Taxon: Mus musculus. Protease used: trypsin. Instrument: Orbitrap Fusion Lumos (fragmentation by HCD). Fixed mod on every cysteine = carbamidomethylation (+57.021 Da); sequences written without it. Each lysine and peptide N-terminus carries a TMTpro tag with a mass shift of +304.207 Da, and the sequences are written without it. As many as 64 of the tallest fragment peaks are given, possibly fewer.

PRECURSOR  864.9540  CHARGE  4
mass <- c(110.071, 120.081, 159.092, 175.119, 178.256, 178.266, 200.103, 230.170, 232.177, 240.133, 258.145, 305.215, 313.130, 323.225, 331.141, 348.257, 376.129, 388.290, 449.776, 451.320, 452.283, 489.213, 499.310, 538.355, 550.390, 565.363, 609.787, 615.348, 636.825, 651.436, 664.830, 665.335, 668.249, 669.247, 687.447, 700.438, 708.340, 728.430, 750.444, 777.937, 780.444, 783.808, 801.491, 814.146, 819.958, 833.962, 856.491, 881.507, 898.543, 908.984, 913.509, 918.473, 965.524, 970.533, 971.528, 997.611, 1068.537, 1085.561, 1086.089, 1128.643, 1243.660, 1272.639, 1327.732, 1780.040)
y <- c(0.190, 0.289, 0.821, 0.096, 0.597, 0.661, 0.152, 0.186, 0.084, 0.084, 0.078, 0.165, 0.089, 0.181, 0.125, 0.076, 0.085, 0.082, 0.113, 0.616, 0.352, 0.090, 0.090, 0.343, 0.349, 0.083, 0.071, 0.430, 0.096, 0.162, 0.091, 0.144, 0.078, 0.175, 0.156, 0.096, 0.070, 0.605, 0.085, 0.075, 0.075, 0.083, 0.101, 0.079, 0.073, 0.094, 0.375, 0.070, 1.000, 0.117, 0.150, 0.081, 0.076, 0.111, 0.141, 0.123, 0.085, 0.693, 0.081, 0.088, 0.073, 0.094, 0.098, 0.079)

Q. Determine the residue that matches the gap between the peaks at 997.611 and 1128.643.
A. The match is methionine (M): gap 131.032, residue mass 131.040.

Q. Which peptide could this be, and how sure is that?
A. {"FYIQGGDWGSLICTNIAQMVPNHVK": "fairly confident, 90%"}

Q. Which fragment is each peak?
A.
ion	m/z
immonium H	110.071
immonium F	120.081
immonium W	159.092
internal AQ	200.103
internal GSL-H2O	240.133
internal GSL	258.145
tag ion	305.215
internal WGS-H2O	313.130
internal WGS	331.141
internal CTN	376.129
y5++	449.776
y1	451.320
b1	452.283
internal ICTN	489.213
y6++	499.310
y2	550.390
b2	615.348
y3	687.447
a3	700.438
b3	728.430
y11++	777.937
y4	801.491
y12-NH3++	819.958
b4	856.491
y5-NH3	881.507
y5	898.543
b5	913.509
b6	970.533
y6	997.611
b7-NH3	1068.537
b7	1085.561
y7	1128.643

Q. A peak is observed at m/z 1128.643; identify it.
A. At m/z 1128.643 the ion is y7, which denotes the last 7 residues (MVPNHVK), charge 1+.